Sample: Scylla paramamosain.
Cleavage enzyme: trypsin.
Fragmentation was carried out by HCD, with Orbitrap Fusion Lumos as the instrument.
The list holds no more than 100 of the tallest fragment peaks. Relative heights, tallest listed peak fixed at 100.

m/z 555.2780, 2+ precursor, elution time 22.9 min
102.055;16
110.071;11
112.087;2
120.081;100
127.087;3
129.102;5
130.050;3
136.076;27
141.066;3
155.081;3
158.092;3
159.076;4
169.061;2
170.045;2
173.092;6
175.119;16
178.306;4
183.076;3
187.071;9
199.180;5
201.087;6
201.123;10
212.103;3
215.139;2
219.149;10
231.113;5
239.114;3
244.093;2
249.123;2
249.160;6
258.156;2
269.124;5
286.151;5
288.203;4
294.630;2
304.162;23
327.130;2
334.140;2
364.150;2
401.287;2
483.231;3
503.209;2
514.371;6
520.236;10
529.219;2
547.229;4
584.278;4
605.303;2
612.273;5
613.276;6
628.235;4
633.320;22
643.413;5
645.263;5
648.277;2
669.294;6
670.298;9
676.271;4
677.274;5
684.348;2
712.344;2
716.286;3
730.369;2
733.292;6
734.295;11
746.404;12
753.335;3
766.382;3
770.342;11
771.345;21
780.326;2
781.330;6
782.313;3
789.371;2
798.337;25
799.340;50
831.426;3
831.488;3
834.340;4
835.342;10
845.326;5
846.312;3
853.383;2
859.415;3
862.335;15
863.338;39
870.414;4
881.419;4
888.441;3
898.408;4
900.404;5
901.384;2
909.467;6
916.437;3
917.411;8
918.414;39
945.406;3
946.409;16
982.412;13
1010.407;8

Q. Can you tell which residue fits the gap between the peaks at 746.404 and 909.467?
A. Observed 163.063, residue mass 163.063, matched to tyrosine (Y).

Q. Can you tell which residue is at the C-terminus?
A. Arginine, written R.

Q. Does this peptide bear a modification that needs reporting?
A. Negative.

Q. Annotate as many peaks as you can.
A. 175.119 -> y1, 304.162 -> y2, 520.236 -> y4, 633.320 -> y5, 746.404 -> y6, 909.467 -> y7, 201.087 -> b2, 364.150 -> b3, 158.092 -> y1-17, 286.151 -> y2-18, 503.209 -> y4-17, 183.076 -> b2-18, 102.055 -> a1, 173.092 -> a2, 112.087 -> R-17 immonium, 136.076 -> Y immonium

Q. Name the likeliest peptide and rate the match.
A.
#1 EAYIITDER (prob. 99%)

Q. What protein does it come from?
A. Uncharacterized protein (O3P69_014036, A0AAW0SQY9), residues 27 to 35.

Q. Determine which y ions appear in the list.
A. y1, y2, y4, y5, y6 and y7.

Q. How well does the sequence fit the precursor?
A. Theoretical m/z 555.2773; mass error +1.3 ppm.

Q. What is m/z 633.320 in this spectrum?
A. That's y5 at m/z 633.320, in other words the last 5 residues (ITDER), charge 1+.